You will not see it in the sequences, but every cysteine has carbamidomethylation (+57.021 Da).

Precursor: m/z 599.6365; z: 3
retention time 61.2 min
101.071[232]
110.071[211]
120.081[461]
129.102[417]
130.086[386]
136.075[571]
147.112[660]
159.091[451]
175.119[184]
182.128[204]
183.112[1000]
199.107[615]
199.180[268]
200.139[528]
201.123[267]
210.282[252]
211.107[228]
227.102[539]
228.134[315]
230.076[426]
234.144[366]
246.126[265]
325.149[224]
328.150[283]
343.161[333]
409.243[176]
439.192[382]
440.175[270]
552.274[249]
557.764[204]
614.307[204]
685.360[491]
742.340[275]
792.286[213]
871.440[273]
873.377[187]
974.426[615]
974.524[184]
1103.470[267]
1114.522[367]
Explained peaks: 147.112 [y1] | 234.144 [y2] | 685.360 [y6] | 871.440 [y7] | 1114.522 [y9] | 557.764 [y9^2] | 614.307 [y10^2] | 228.134 [b2] | 129.102 [y1-H2O] | 130.086 [y1-NH3] | 211.107 [b2-NH3] | 325.149 [b3-NH3] | 439.192 [b4-H2O] | 440.175 [b4-NH3] | 552.274 [b5-H2O] | 101.071 [a1] | 200.139 [a2] | 183.112 [internal LS-H2O] | 201.123 [internal LS] | 230.076 [internal ND] | 343.161 [internal NDI] | 110.071 [immonium H] | 159.091 [immonium W]
Ranking:
1) QVNDILNEWSHNLSK	secure, 99%
Chemical formula: C78H121N23O26
Precursor error: +1.3 ppm
Bonds covered: 7 of 14
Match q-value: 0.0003
Protein match: 26S proteasome non-ATPase regulatory subunit 12-like (LOC116295039, A0A6P8HTP9)
Order taken from the database: Q1-V2, N3-I5, N7-E8, S10-L13

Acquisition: In terms of species, the sample is from Actinia fragacea. Conditions of this sample: material: nematocysts; extract: SDT buffer protein extract, trypsin digest. The protein sample was treated with trypsin for digestion. Spectra from Q Exactive HF.